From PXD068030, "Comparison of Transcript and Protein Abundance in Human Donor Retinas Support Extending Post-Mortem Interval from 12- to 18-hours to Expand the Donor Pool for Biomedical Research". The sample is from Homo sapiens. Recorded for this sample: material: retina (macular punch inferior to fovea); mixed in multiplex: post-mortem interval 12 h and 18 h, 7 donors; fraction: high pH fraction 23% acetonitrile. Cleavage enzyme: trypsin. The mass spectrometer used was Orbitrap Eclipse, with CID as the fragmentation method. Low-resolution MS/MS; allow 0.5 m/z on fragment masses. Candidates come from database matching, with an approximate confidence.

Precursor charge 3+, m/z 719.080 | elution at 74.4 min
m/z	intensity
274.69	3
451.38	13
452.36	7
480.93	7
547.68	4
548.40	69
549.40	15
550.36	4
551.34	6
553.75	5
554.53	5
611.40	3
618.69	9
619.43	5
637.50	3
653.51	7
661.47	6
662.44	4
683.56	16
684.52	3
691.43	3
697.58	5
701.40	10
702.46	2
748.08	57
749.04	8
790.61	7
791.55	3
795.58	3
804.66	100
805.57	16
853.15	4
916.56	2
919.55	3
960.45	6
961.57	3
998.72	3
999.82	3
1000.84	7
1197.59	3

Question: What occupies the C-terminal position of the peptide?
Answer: The residue is lysine (K).

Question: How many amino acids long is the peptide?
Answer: It contains 13 residues.

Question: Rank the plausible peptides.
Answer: (+304.21)-RGDIFTLEEELPK(+304.21) (secure)

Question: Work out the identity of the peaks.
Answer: 804.66 [b11++], 548.40 [y2], 748.08 [b10++], 683.56 [b9++], 549.40 [y2 isotope], 451.38 [y1], 618.69 [b8++], 790.61 [y4], 661.47 [y3], 853.15 [b12++], 274.69 [y2++], 919.55 [y5], 791.55 [y4 isotope], 795.58 [b11-H2O++]

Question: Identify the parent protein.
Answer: Lysine-specific demethylase 4B (KDM4B, O94953), residues 1020 to 1032.

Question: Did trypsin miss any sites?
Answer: 1 missed: after R1.

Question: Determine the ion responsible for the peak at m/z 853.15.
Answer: m/z: 853.15 | Ion: b12++ | Description: the first 12 residues (RGDIFTLEEELP), charge 2+